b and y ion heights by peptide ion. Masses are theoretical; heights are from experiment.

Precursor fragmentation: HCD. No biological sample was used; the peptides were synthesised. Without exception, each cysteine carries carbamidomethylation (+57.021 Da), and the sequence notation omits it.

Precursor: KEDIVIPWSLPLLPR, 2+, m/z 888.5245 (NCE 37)
175.119 10 y(1)
258.145 70 b(2)
272.172 60 y(2)
373.172 140 b(3)
385.256 20 y(3)
486.256 90 b(4)
585.324 130 b(5)
595.393 100 y(5)
698.408 60 b(6)
708.477 30 y(6)
795.509 50 y(7)
981.588 40 y(8)
1078.641 999 y(9)
1191.725 210 y(10)
1290.793 110 y(11)
1403.877 30 y(12)
1518.904 20 y(13)
1647.947 10 y(14)

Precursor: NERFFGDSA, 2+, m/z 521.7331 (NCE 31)
177.087 490 y(2)
244.093 50 b(2)
400.194 130 b(3)
433.693 40 b(7)++
477.209 30 b(8)++
496.204 30 y(5)
547.262 120 b(4)
694.331 280 b(5)
751.352 240 b(6)
799.373 130 y(7)
866.379 999 b(7)
928.416 30 y(8)
953.411 140 b(8)

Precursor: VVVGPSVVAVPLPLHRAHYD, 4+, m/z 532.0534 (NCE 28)
199.144 140 b(2)
297.108 10 y(2)
298.213 20 b(3)
355.234 20 b(4)
406.884 100 y(10)+++
439.907 20 y(11)+++
504.754 430 y(8)++
539.319 80 b(6)
561.296 50 y(9)++
590.993 100 y(16)+++
609.823 999 y(10)++
638.387 140 b(7)
659.357 160 y(11)++
661.305 10 y(5)
694.875 250 y(12)++
737.456 50 b(8)
744.410 120 y(13)++
793.944 20 y(14)++
798.364 20 y(6)
808.493 80 b(9)
837.460 20 y(15)++
1008.501 90 y(8)
1218.638 20 y(10)

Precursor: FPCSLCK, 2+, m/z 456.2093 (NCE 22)
147.113 40 y(1)
245.128 80 b(2)
307.143 30 y(2)
334.149 80 y(5)++
382.675 999 y(6)++
405.159 30 b(3)
420.228 10 y(3)
507.260 60 y(4)
667.290 260 y(5)
764.343 200 y(6)

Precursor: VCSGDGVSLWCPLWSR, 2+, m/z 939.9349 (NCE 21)
175.119 110 y(1)
260.106 260 b(2)
262.151 390 y(2)
347.138 60 b(3)
404.160 20 b(4)
448.230 210 y(3)
519.187 210 b(5)
576.208 140 b(6)
658.367 779 y(5)
675.277 579 b(7)
738.359 90 y(12)++
762.309 110 b(8)
810.385 340 y(14)++
818.398 929 y(6)
875.393 310 b(9)
890.401 140 y(15)++
1004.477 839 y(7)
1061.472 390 b(10)
1117.561 250 y(8)
1204.593 999 y(9)
1221.503 260 b(11)
1303.662 60 y(10)
1360.683 130 y(11)
1431.640 50 b(13)
1475.710 20 y(12)
1532.731 50 y(13)
1617.719 70 b(14)
1619.763 100 y(14)

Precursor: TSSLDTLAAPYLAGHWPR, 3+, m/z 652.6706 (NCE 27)
175.119 40 y(1)
189.087 470 b(2)
272.172 160 y(2)
276.119 200 b(3)
326.669 10 y(5)++
389.203 40 b(4)
418.730 30 y(7)++
458.251 120 y(3)
500.262 20 y(8)++
504.230 130 b(5)
548.788 999 y(9)++
584.307 859 y(10)++
595.310 50 y(4)
605.278 50 b(6)
619.825 929 y(11)++
652.331 300 y(5)
676.367 460 y(12)++
718.362 60 b(7)
723.369 260 y(6)
726.891 549 y(13)++
784.404 909 y(14)++
789.399 30 b(8)
836.453 110 y(7)
840.946 270 y(15)++
860.436 20 b(9)
884.462 559 y(16)++
927.979 90 y(17)++
999.516 70 y(8)
1096.569 929 y(9)
1167.606 230 y(10)
1238.643 150 y(11)

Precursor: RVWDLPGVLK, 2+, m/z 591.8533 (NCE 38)
147.113 619 y(1)
256.177 30 b(2)
260.197 430 y(2)
335.687 20 b(5)++
359.265 30 y(3)
384.214 20 b(6)++
412.724 20 b(7)++
416.287 30 y(4)
442.256 40 b(3)
513.340 110 y(5)
557.283 999 b(4)
626.424 50 y(6)
670.367 480 b(5)
767.420 10 b(6)
824.441 799 b(7)
923.510 310 b(8)
1036.594 50 b(9)

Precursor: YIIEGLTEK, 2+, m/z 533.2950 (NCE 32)
147.113 40 y(1)
276.155 50 y(2)
277.155 290 b(2)
377.203 150 y(3)
390.239 20 b(3)
395.221 20 y(7)++
490.287 20 y(4)
547.309 250 y(5)
676.351 310 y(6)
789.435 999 y(7)
790.435 260 b(7)
902.519 100 y(8)

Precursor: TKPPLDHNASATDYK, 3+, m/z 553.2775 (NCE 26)
230.150 150 b(2)
310.176 100 y(2)
666.315 60 y(12)++
674.828 30 b(13)++
684.320 20 y(6)
714.841 999 y(13)++
755.357 10 y(7)
1006.459 20 y(9)

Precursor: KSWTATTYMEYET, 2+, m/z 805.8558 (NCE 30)
120.066 214 y(1)
216.134 36 b(2)
249.108 178 y(2)
402.214 71 b(3)
412.171 107 y(3)
470.232 36 b(8)++
503.261 89 b(4)
535.752 54 b(9)++
574.298 161 b(5)
600.274 71 b(10)++
672.255 18 y(5)
675.346 143 b(6)
776.394 214 b(7)
939.457 518 b(8)
1070.498 375 b(9)
1199.540 999 b(10)
1362.604 178 b(11)
1491.646 18 b(12)

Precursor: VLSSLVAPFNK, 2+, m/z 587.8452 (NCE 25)
147.113 20 y(1)
213.160 539 b(2)
261.156 40 y(2)
300.192 140 b(3)
387.224 140 b(4)
394.737 10 y(7)++
408.224 20 y(3)
481.769 30 y(9)++
500.308 140 b(5)
505.277 420 y(4)
538.311 60 y(10)++
576.314 509 y(5)
599.376 80 b(6)
670.413 50 b(7)
675.382 659 y(6)
788.466 270 y(7)
875.499 220 y(8)
962.531 999 y(9)
1075.615 70 y(10)

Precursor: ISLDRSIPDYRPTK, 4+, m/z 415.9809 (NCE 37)
147.113 220 y(1)
201.123 200 b(2)
248.160 90 y(2)
332.692 669 y(5)++
345.213 250 y(3)
429.234 30 b(4)
438.732 190 y(7)++
501.314 100 y(4)
585.336 110 b(5)
616.841 40 y(10)++
664.378 999 y(5)
672.367 350 b(6)
674.354 130 y(11)++
730.896 30 y(12)++
779.405 430 y(6)
785.452 20 b(7)
876.457 380 y(7)
1076.573 10 y(9)

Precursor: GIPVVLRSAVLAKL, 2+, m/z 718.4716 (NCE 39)
132.102 40 y(1)
171.113 150 b(2)
260.197 999 y(2)
268.166 140 b(3)
331.234 300 y(3)
367.234 60 b(4)
411.763 400 b(8)++
444.318 70 y(4)
447.282 20 b(9)++
466.302 70 b(5)
496.816 10 b(10)++
543.386 30 y(5)
579.386 20 b(6)
633.419 190 y(12)++
701.456 20 y(7)
735.488 70 b(7)
822.520 849 b(8)
857.557 70 y(8)
893.557 150 b(9)
970.641 150 y(9)
992.625 410 b(10)
1069.709 250 y(10)
1105.709 400 b(11)
1168.778 160 y(11)
1176.746 390 b(12)
1265.830 579 y(12)

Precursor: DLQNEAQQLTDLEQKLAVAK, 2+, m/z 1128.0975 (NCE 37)
147.113 450 y(1)
218.150 999 y(2)
229.118 669 b(2)
317.218 519 y(3)
357.177 759 b(3)
388.255 709 y(4)
471.220 420 b(4)
501.340 480 y(5)
600.262 979 b(5)
629.434 559 y(6)
671.299 340 b(6)
757.493 300 y(7)
799.358 80 b(7)
886.536 300 y(8)
927.417 120 b(8)
999.620 400 y(9)
1070.584 90 y(19)++
1114.647 170 y(10)
1215.694 549 y(11)
1328.778 320 y(12)
1456.837 140 y(13)
1584.896 110 y(14)
1655.933 140 y(15)
1784.975 50 y(16)